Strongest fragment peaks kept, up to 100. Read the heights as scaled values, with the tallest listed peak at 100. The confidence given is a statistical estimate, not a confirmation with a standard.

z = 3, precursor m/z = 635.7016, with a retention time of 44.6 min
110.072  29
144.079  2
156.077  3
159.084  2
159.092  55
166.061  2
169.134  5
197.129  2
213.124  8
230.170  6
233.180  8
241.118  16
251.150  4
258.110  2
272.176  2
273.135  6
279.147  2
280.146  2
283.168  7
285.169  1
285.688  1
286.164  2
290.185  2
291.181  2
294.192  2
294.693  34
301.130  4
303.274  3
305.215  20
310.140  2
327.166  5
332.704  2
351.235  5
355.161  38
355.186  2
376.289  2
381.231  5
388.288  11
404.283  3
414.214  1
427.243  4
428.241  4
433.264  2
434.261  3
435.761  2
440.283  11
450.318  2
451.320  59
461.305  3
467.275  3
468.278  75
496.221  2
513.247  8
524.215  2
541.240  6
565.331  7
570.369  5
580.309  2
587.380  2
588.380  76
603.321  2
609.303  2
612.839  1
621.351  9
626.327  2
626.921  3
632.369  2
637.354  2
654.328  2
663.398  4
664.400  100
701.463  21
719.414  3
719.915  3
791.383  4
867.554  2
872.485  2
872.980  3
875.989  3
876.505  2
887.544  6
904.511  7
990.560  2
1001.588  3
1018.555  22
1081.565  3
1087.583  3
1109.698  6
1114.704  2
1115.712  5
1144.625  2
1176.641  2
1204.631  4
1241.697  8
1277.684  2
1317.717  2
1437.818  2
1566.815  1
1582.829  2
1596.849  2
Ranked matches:
1. [+304.2071]-YPVPE[+14.0157]NWLHK[+304.2071]: fairly confident, 90%
PTMs: a TMTpro tag on the N-terminus, methylation on E5 and a TMTpro tag on K10
Theoretical neutral mass: 1904.0805 Da
Share of listed intensity explained: 80%
Backbone bonds with an ion: 8 of 9
Organism: Homo sapiens
Precursor neutral mass: 1904.083 Da
Residues whose order the peaks leave open: P4-E5
Explained peaks:
H immonium: 110.072
W immonium: 159.092
int. PV-CO: 169.134
int. PV: 197.129
int. PE[+14.0157]-CO: 213.124
int. PE[+14.0157]: 241.118
int. LH: 251.150
int. E[+14.0157]N: 258.110
int. NW-CO: 273.135
y2++: 294.693
int. NW: 301.130
tag ion: 305.215
y3++: 351.235
int. PE[+14.0157]N: 355.161
int. NWL: 414.214
y4-NH3++: 435.761
a1: 440.283
y1: 451.320
b1: 468.278
int. PE[+14.0157]NW: 541.240
b2: 565.331
y2-H2O: 570.369
y2: 588.380
y7-NH3++: 612.839
y7++: 621.351
int. PE[+14.0157]NWL: 654.328
b3: 664.400
y3: 701.463
y9++: 719.414
y9++ isotope: 719.915
int. PE[+14.0157]NWLH: 791.383
y4: 887.544
b5: 904.511
a6: 990.560
y5: 1001.588
b6: 1018.555
a7: 1176.641
b7: 1204.631
y7: 1241.697
b8: 1317.717
y9: 1437.818

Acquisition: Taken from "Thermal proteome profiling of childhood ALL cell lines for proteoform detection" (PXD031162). Organism(s): Homo sapiens. Experimental condition: material: cells; health: childhood B cell precursor acute lymphoblastic leukemia; extract: soluble protein after heat treatment; fraction: 57. Digested with trypsin. The mass spectrometer used was Q Exactive HF, with HCD as the fragmentation method.